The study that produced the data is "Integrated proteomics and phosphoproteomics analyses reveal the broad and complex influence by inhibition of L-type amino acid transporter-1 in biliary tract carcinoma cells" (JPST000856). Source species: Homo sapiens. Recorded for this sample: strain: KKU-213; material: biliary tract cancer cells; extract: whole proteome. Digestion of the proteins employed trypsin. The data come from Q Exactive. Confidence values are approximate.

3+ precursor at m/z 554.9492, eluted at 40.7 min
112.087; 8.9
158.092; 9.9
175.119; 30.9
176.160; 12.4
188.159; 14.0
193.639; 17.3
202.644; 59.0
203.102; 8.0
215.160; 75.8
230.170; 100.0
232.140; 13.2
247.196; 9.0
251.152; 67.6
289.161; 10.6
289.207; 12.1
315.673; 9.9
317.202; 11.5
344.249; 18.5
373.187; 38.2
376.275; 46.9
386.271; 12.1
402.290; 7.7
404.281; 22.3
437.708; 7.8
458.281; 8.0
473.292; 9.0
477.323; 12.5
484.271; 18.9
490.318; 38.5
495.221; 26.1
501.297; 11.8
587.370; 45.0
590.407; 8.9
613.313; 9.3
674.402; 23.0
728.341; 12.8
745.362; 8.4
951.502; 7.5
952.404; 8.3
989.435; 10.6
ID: (+229.16)-RN(+0.98)EDEDSPNK(+229.16)
Reliability: 0.99
Mods: a TMT 6/10/11-plex tag on the N-terminus, deamidation on N2 and a TMT 6/10/11-plex tag on K10
Formula: C62[13C]8H113N17[15N]2O27
Calculated monoisotopic mass: 1661.8262 Da
Precursor mass error: -0.3 ppm
Bonds covered: 9 of 9
From protein: Large ribosomal subunit protein eL31 (RPL31, P62899)
Protein positions: 92-101
Organism: Homo sapiens
Ions assigned: imm R-NH3 112.09, b1^2 193.64, cleaved tag 230.17, b2^2 251.15, b3^2 315.67, b4^2 373.19, y1 376.28, b1 386.27, b5^2 437.71, y2-NH3 473.29, b2-NH3 484.27, y2 490.32, b6^2 495.22, b2 501.30, y3 587.37, b3-NH3 613.31, y4 674.40, b4-NH3 728.34, b4 745.36, b6 989.44